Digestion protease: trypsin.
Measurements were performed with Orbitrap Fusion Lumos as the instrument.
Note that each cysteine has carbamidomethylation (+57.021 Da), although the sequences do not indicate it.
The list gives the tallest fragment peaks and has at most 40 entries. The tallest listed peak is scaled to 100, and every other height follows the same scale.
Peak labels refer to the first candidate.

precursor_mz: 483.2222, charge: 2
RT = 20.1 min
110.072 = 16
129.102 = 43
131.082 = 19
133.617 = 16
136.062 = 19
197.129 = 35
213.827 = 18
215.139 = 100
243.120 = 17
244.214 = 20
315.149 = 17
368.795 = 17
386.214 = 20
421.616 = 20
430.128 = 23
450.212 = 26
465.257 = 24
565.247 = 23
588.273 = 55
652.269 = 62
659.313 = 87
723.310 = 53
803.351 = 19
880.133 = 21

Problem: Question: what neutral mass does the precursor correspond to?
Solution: The neutral mass is 964.430 Da, from (m/z − 1.00728) × 2.

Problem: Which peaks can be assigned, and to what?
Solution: 450.212 [y4], 565.247 [y5 +D], 652.269 [y6 +S], 723.310 [y7 +A], 386.214 [y4-CH4SO], 588.273 [y6-CH4SO], 659.313 [y7-CH4SO], 215.139 [a2]

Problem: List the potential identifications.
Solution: EIASDAM[Oxidation]GR
Confidence: very high, 99%
Could also be: none close

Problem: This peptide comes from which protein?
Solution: Heat shock protein SSA4, putative (EHI_008600, C4M0M4), residues 126 to 134; it is shared, with other genes numbering 1.